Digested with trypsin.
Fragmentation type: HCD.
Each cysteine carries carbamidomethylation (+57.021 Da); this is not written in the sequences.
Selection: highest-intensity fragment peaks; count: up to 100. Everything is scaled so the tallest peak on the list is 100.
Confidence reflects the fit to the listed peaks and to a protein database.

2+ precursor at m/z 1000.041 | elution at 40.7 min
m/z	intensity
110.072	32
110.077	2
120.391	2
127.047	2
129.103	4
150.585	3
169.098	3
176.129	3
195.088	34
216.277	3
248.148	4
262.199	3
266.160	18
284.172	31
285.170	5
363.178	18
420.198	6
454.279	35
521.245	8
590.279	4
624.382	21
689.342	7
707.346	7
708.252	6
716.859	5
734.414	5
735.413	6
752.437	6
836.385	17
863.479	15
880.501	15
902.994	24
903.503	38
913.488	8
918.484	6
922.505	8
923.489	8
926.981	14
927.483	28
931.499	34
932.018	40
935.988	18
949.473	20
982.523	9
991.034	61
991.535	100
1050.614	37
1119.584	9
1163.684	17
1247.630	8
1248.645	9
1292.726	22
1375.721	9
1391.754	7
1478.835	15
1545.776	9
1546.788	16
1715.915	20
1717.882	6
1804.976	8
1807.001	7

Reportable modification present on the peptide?
No, there is none to report.

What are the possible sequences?
HGPAGTSVELGLQQGIGLHK, 99%

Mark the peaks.
110.07 = Imm-H, 129.10 = y1-H2O, 169.10 = int PA, 195.09 = b2, 266.16 = y2-H2O, 284.17 = y2, 363.18 = b4, 420.20 = b5, 454.28 = y4, 521.25 = b6, 590.28 = b7-H2O, 624.38 = y6, 689.34 = b8-H2O, 707.35 = b8, 716.86 = b15^2, 735.41 = y7-NH3, 752.44 = y7, 836.39 = b9, 863.48 = y8-NH3, 880.50 = y8, 902.99 = y18^2, 903.50 = y18^2+i, 918.48 = b19-NH3^2, 922.51 = y19-H2O^2, 926.98 = b19^2, 927.48 = b19^2+i, 931.50 = y19^2, 949.47 = b10, 991.03 = prec-H2O^2, 991.54 = prec-NH3^2, 1050.61 = y10, 1119.58 = b12, 1163.68 = y11, 1247.63 = b13, 1292.73 = y12, 1375.72 = b14, 1478.84 = y14, 1545.78 = b16, 1715.92 = b18, 1804.98 = y18